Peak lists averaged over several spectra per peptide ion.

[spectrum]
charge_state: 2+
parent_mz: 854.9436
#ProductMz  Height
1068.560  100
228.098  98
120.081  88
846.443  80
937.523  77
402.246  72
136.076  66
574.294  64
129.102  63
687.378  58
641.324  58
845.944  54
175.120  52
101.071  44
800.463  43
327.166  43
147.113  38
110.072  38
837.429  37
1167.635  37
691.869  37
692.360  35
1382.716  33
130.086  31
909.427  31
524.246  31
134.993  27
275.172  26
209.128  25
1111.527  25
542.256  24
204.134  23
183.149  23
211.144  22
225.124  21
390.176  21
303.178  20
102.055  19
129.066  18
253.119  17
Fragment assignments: immonium Q at 101.071 | immonium H at 110.072 | internal-AG at 129.066 | y1 at 175.120 | b2 at 228.098 | y3 at 303.178 | b3 at 327.166 | y4 at 402.246 | b5-H2O at 524.246 | b5 at 542.256 | y6 at 574.294 | b6 at 641.324 | y7 at 687.378 | y13(2+) at 691.869 | y13(2+)+i at 692.360 | y8 at 800.463 | p-H2O(2+) at 845.944 | p-H2O(2+)+i at 846.443 | b8 at 909.427 | y9 at 937.523 | y10 at 1068.560 | y11 at 1167.635 | y13 at 1382.716
Best match: [Acetyl]-ANVSQVMHIIGDVAGR [0.99]
Modifications: acetylation on the N-terminus
Chemical formula: C72H121N23O23S
Monoisotopic mass: 1707.8726 Da
Share of listed intensity explained: 67%
Source protein: Ribose-phosphate pyrophosphokinase (prs, P0A717)
Residues whose order the peaks leave open: A1-N2, S4-Q5, G11-D12, A14-G15

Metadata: Taxonomy: Escherichia coli. Spectra were acquired by HCD fragmentation.